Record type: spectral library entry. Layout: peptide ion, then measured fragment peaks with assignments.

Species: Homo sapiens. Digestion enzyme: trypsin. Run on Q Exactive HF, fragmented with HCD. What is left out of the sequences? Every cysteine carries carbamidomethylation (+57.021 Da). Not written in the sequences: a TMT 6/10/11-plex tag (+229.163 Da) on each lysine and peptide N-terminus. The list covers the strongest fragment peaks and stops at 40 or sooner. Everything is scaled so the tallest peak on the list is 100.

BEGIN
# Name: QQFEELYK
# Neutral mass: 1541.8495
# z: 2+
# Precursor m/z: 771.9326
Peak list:
110.0716 [13]
120.0810 [21] [immonium F]
173.1496 [14]
185.1272 [23]
186.1529 [9]
230.1701 [100] [intact tag]
230.1765 [32]
235.1188 [8]
247.1965 [8]
330.2328 [19] [a1]
345.2035 [27]
358.2287 [30] [b1]
376.2756 [35] [y1]
433.2431 [24]
458.2930 [8] [a2]
464.2769 [22]
471.3191 [8]
486.2874 [23] [b2]
492.2719 [13]
539.3392 [21] [y2]
559.3049 [8]
575.3089 [16]
605.3618 [8] [a3]
633.3560 [11] [b3]
652.4234 [12] [y3]
716.3232 [8]
734.4026 [7] [a4]
739.8835 [16]
762.3981 [18] [b4]
781.4651 [8] [y4]
863.4466 [9] [a5]
891.4408 [35] [b5]
910.5075 [10] [y5]
1004.5253 [13] [b6]
1046.5236 [8]
1057.5768 [9] [y6]
1134.5641 [11]
1319.6260 [7]
1320.6282 [18]
1388.7399 [17]
END
Estimated probability: 0.99

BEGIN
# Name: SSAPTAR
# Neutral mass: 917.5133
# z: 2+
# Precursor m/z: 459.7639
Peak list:
110.0716 [60]
112.0873 [21] [immonium R-17]
115.0869 [18]
116.0709 [21]
158.0924 [45] [y1-17]
175.1190 [100] [y1]
176.1596 [8]
181.0970 [8]
186.1530 [9]
188.1596 [15]
199.1077 [8]
208.1743 [9]
208.1900 [14]
208.1952 [12]
230.1702 [98] [intact tag]
255.1450 [19]
301.2436 [21]
317.2021 [10] [b1]
358.2281 [11]
359.2126 [8]
376.2756 [17]
404.2342 [30] [b2]
417.2650 [9]
427.2298 [24] [y4-17]
444.2566 [11] [y4]
445.2609 [24]
447.2763 [25] [a3]
475.2713 [77] [b3]
528.2977 [9]
546.3089 [18]
602.3257 [11] [y6]
629.3452 [14]
645.3760 [12] [a5]
655.3613 [9] [b5-18]
673.3715 [22] [b5]
689.3580 [15]
717.3680 [10]
760.3947 [33]
761.3954 [42]
763.4036 [29]
END
Estimated probability: 0.95

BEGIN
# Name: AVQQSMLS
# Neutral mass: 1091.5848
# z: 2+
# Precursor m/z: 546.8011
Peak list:
110.0716 [12]
143.0816 [5]
153.0659 [6]
181.0608 [10]
185.1274 [5]
191.0851 [4]
198.0874 [17]
199.0713 [6]
201.1234 [6] [y2-18]
208.6170 [9]
217.1370 [10]
219.1339 [13] [y2]
230.1701 [30] [intact tag]
230.1765 [10]
240.0979 [10]
250.6730 [5]
264.6705 [17]
273.1838 [6]
273.2118 [8] [a1]
292.0929 [9]
301.2063 [35] [b1]
309.1192 [7]
354.6981 [10]
363.2119 [16]
372.2165 [7]
372.2796 [12] [a2]
376.2757 [5]
400.2748 [83] [b2]
417.3016 [20]
500.3401 [10] [a3]
528.3355 [100] [b3]
628.3993 [16] [a4]
656.3943 [66] [b4]
699.4371 [6]
715.4316 [24] [a5]
725.4161 [67] [b5-18]
743.4265 [79] [b5]
846.4713 [8] [a6]
856.4578 [5] [b6-18]
874.4677 [8] [b6]
END
Estimated probability: 0.99